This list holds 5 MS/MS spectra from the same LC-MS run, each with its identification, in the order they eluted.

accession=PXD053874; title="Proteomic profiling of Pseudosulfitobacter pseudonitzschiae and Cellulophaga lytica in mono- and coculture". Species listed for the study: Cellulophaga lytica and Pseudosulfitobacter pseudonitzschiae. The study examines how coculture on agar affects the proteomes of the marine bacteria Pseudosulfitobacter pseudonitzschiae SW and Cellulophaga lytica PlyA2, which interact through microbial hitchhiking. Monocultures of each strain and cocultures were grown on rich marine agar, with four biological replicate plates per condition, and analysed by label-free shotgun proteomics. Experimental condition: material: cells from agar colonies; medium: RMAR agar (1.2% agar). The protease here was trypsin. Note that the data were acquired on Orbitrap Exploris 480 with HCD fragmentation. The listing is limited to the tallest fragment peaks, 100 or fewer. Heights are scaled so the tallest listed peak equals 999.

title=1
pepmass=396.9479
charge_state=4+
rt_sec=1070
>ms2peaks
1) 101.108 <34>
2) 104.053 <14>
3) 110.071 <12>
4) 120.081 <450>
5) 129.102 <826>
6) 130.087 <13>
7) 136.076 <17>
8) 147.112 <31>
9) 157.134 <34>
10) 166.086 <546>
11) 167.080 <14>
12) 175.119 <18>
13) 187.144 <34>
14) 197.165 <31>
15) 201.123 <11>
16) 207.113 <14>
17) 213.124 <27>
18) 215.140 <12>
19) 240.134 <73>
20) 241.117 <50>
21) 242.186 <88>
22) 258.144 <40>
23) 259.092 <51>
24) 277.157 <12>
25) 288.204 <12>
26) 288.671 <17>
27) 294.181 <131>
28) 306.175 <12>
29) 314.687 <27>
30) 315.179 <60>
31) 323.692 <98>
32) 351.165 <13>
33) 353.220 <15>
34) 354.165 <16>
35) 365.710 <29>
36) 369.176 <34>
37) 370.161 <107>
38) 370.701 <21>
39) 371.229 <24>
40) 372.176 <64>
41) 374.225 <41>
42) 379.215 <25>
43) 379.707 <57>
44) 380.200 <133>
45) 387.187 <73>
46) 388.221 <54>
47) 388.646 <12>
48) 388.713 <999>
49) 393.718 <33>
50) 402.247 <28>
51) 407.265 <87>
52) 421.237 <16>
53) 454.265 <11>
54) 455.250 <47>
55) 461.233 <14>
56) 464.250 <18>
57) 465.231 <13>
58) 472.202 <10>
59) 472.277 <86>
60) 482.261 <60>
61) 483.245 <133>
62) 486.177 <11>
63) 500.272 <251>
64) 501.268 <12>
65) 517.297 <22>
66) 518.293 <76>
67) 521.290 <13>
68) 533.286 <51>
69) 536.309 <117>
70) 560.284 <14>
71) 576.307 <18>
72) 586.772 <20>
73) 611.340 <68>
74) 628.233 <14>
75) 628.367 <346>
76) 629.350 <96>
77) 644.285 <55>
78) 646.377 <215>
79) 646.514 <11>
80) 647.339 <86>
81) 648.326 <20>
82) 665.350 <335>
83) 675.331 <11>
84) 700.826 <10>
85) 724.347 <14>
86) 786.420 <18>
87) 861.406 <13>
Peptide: ALLDSSHHYEDAVK
Reliability: 90%
Other contenders: nothing close
Bonds covered: 6 of 13
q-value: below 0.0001
Peaks accounted for:
147.112,y1+
724.347,y6+
586.772,y10++
644.285,y11++
700.826,y12++
500.272,b5+
861.406,b8+
129.102,y1-H2O+
130.087,y1-NH3+
354.165,y6-NH3++
482.261,b5-H2O+
157.134,a2+
472.277,a5+
101.108,immonium K
110.071,immonium H
136.076,immonium Y

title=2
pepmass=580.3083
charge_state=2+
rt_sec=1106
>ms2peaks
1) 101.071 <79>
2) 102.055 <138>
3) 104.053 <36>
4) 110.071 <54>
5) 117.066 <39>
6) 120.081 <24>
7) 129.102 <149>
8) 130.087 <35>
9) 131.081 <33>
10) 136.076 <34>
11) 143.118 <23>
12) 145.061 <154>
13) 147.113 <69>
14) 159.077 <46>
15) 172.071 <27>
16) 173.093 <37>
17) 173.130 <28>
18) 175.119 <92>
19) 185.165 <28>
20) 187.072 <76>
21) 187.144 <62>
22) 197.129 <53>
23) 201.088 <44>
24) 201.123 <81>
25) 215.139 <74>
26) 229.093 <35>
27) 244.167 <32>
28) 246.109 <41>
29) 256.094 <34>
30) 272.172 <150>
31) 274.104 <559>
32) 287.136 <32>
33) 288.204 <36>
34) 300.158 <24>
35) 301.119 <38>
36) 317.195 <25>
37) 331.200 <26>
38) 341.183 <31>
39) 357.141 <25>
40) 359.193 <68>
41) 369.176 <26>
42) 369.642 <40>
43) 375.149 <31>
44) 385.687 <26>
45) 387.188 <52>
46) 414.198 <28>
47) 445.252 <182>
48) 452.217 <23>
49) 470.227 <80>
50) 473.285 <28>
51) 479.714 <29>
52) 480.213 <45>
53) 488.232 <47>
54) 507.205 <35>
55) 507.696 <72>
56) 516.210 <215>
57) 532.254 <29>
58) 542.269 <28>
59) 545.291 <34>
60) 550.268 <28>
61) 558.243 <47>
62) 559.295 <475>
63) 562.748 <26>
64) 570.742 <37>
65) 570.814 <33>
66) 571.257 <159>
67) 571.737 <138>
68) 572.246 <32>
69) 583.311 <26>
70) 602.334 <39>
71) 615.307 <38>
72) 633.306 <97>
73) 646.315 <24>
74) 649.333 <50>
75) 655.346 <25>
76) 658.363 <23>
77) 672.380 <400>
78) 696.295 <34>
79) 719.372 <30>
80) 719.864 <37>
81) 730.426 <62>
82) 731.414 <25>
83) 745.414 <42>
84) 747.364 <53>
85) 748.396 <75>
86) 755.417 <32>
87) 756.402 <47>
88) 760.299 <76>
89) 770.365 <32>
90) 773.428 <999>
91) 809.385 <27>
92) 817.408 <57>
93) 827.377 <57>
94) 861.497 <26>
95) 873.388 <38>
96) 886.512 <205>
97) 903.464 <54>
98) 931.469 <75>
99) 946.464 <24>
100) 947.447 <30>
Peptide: SGEITLNGAAAR
Reliability: 99%
Other contenders: nothing close
Bonds covered: 8 of 11
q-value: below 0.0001
Peaks accounted for:
175.119,y1+
317.195,y3+
445.252,y5+
559.295,y6+
672.380,y7+
773.428,y8+
886.512,y9+
145.061,b2+
274.104,b3+
387.188,b4+
488.232,b5+
542.269,y6-NH3+
755.417,y8-H2O+
756.402,y8-NH3+
256.094,b3-H2O+
369.176,b4-H2O+
470.227,b5-H2O+
583.311,b6-H2O+
117.066,a2+
246.109,a3+
359.193,a4+
159.077,internal GE-CO
172.071,internal NG
187.072,internal GE
187.144,internal IT-CO
197.129,internal IT-H2O
215.139,internal IT
300.158,internal GEI
102.055,immonium E
Looks chimeric with: EVGESIDVSPK/2 at m/z 580.30, with y1+ 147.113, y2+ 244.167, y3+ 331.200, y5+ 545.291, y7+ 745.414, y9+ 931.469

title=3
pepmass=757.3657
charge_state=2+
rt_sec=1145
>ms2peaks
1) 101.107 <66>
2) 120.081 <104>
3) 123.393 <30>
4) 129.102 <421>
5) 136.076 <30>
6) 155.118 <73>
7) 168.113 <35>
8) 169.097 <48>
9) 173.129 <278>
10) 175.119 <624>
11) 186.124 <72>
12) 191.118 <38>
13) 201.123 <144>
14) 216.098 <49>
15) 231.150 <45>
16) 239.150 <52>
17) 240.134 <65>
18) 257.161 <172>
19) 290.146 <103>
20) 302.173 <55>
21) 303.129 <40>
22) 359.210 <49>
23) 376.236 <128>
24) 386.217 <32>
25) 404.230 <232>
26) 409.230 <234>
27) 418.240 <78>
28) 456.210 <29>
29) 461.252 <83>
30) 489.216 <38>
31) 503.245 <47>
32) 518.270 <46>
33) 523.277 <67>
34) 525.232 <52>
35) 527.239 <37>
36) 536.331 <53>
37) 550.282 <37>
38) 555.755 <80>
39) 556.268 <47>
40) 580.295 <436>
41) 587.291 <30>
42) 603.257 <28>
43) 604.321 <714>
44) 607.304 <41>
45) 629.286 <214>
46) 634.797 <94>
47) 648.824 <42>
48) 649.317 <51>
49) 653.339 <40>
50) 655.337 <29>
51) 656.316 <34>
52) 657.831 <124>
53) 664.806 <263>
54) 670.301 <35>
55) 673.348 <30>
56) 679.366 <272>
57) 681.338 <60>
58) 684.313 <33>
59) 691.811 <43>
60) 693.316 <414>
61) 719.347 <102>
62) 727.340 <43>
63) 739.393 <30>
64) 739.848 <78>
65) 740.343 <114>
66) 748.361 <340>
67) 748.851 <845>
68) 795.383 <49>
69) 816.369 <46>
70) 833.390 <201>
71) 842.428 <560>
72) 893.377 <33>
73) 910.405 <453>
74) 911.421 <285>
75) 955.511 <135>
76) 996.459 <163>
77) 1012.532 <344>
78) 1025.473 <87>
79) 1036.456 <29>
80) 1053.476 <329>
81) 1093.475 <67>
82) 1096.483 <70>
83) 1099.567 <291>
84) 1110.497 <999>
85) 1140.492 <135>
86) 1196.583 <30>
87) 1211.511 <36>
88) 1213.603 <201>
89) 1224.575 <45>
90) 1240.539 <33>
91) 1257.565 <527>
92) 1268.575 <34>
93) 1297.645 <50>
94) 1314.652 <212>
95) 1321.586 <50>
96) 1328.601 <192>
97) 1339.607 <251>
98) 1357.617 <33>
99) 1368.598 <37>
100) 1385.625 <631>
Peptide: KGAFGGYNDWKDR
Reliability: 99%
Other contenders: nothing close
Bonds covered: 12 of 12
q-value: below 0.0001
Peaks accounted for:
175.119,y1+
290.146,y2+
418.240,y3+
604.321,y4+
719.347,y5+
833.390,y6+
996.459,y7+
1053.476,y8+
527.239,y8++
1110.497,y9+
555.755,y9++
1257.565,y10+
629.286,y10++
1328.601,y11+
664.806,y11++
1385.625,y12+
693.316,y12++
186.124,b2+
257.161,b3+
404.230,b4+
461.252,b5+
518.270,b6+
681.338,b7+
795.383,b8+
910.405,b9+
1096.483,b10+
1224.575,b11+
1339.607,b12+
670.301,b12++
587.291,y4-NH3+
816.369,y6-NH3+
1036.456,y8-NH3+
1093.475,y9-NH3+
1240.539,y10-NH3+
1368.598,y12-NH3+
684.313,y12-H2O++
168.113,b2-H2O+
169.097,b2-NH3+
239.150,b3-H2O+
240.134,b3-NH3+
386.217,b4-H2O+
893.377,b9-NH3+
1321.586,b12-H2O+
101.107,a1+
376.236,a4+
653.339,a7+
1196.583,a11+
748.361,prec-H2O++
748.851,prec-NH3++
120.081,immonium F
136.076,immonium Y

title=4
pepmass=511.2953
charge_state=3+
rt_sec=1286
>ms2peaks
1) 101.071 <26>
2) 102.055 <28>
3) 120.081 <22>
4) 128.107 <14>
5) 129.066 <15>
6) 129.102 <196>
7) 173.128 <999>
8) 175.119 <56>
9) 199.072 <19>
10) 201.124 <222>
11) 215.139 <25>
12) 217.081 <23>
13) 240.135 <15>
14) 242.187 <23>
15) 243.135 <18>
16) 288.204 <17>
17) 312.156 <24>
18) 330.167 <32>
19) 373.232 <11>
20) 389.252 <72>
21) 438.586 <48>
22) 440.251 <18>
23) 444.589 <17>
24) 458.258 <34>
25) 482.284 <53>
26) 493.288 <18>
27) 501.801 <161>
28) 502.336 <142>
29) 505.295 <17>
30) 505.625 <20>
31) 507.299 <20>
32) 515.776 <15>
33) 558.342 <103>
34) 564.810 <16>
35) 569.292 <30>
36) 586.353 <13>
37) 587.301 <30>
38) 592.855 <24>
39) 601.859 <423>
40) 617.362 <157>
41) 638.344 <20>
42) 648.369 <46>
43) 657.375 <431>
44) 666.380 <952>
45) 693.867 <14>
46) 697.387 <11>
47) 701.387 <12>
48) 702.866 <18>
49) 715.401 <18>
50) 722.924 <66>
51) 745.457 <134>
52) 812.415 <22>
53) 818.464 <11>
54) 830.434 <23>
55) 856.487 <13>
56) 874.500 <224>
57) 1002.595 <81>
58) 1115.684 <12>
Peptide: SLESLKEKDLTIR
Reliability: 99%
Other contenders: nothing close
Bonds covered: 12 of 12
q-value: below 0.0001
Peaks accounted for:
175.119,y1+
288.204,y2+
389.252,y3+
502.336,y4+
617.362,y5+
745.457,y6+
373.232,y6++
874.500,y7+
1002.595,y8+
501.801,y8++
1115.684,y9+
558.342,y9++
601.859,y10++
666.380,y11++
444.589,y11+++
722.924,y12++
482.284,y12+++
201.124,b2+
330.167,b3+
458.258,b8++
515.776,b9++
856.487,y7-H2O+
493.288,y8-NH3++
592.855,y10-H2O++
657.375,y11-H2O++
312.156,b3-H2O+
173.128,a2+
505.295,prec-H2O+++
505.625,prec-NH3+++
199.072,internal ES-H2O
215.139,internal LT
217.081,internal ES
242.187,internal LK
243.135,internal LE
102.055,immonium E

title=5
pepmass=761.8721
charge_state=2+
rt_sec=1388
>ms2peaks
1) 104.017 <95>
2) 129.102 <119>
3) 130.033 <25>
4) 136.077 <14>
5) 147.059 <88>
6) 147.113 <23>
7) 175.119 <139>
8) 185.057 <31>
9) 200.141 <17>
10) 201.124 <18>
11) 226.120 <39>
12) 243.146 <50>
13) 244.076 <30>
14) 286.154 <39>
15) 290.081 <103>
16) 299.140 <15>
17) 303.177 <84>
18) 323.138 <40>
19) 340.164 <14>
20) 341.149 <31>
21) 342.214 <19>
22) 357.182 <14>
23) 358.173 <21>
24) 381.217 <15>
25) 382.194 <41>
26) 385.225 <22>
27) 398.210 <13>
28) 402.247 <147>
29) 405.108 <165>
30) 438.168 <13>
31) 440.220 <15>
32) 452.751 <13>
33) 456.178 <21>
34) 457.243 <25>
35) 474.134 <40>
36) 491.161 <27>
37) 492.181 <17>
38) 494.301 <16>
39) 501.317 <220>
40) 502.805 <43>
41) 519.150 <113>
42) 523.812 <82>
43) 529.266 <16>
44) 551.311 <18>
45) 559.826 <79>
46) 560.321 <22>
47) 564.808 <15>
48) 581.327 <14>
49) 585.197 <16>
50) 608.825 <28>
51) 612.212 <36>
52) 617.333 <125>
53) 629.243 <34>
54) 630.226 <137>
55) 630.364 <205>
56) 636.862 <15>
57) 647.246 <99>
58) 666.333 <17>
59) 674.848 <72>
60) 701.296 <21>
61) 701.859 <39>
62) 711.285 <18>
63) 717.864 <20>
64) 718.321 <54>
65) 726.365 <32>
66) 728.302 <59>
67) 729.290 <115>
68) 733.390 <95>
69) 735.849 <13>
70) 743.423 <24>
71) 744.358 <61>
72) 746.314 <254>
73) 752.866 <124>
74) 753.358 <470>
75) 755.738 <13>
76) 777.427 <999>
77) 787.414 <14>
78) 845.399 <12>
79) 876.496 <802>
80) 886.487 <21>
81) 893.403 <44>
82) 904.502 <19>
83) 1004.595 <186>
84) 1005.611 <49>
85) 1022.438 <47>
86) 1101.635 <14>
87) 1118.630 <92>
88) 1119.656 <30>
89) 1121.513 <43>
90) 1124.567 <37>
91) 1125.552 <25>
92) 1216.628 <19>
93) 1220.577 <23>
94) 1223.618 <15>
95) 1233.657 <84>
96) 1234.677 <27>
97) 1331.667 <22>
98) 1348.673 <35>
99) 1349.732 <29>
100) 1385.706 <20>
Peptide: C[+71.0371]DDNKVFEVVQR
Reliability: 90%
Other contenders: nothing close
Peaks accounted for:
175.119,y1+
303.177,y2+
402.247,y3+
501.317,y4+
630.364,y5+
777.427,y6+
876.496,y7+
1004.595,y8+
502.805,y8++
1118.630,y9+
559.826,y9++
1233.657,y10+
617.333,y10++
1348.673,y11+
674.848,y11++
290.081,b2+
405.108,b3+
519.150,b4+
647.246,b5+
746.314,b6+
1022.438,b8+
1121.513,b9+
1220.577,b10+
286.154,y2-NH3+
385.225,y3-NH3+
551.311,y9-NH3++
1216.628,y10-NH3+
608.825,y10-NH3++
1331.667,y11-NH3+
666.333,y11-NH3++
629.243,b5-H2O+
630.226,b5-NH3+
728.302,b6-H2O+
729.290,b6-NH3+
147.059,a1+
718.321,a6+
752.866,prec-H2O++
753.358,prec-NH3++
243.146,internal NK
342.214,internal NKV
358.173,internal DNK
457.243,internal DNKV